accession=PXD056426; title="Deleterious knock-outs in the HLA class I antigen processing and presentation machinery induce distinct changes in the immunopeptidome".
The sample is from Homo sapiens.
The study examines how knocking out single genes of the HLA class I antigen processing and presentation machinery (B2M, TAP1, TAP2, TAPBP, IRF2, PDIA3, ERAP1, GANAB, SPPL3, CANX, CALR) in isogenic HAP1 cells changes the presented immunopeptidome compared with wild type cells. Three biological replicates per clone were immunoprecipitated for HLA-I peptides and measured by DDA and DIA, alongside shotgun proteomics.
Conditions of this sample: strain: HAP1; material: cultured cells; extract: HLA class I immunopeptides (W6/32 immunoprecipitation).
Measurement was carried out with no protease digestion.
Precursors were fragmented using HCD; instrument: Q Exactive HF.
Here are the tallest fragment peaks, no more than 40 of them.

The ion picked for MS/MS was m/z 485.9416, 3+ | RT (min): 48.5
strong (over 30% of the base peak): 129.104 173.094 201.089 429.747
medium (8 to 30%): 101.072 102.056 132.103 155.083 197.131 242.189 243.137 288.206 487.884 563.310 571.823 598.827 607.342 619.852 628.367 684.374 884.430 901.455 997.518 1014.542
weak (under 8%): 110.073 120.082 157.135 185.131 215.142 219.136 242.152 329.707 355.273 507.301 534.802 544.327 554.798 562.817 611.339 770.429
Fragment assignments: 101.072 -> imm(Q), 102.056 -> imm(E), 132.103 -> y1, 173.094 -> a2, 201.089 -> b2, 242.152 -> y2-H2O, 242.189 -> int(LK), 243.137 -> y2-NH3, 355.273 -> int(LKI), 534.802 -> b9++, 544.327 -> y4, 562.817 -> y9-H2O++, 563.310 -> y9-NH3++, 571.823 -> y9++, 598.827 -> b10++, 619.852 -> y10-NH3++, 628.367 -> y10++, 684.374 -> y11-NH3++, 884.430 -> y7-NH3, 901.455 -> y7, 997.518 -> y8-NH3, 1014.542 -> y8
Best candidate: AELKIDNQRQQL - 0.99
Modified residues: none
Chemical formula: C61H106N20O21
Monoisotopic mass: 1454.7841 Da
Error: +12.9 ppm
Intensity explained: 51%
Cleavages seen: 8 of 11
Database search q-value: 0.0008
Source protein: Tropomodulin-3 (TMOD3, Q9NYL9)
Residues: 286-297
Organism: Homo sapiens
Measured neutral mass: 1454.803 Da
Residues the ladder does not order: A1-E2, D6-Q8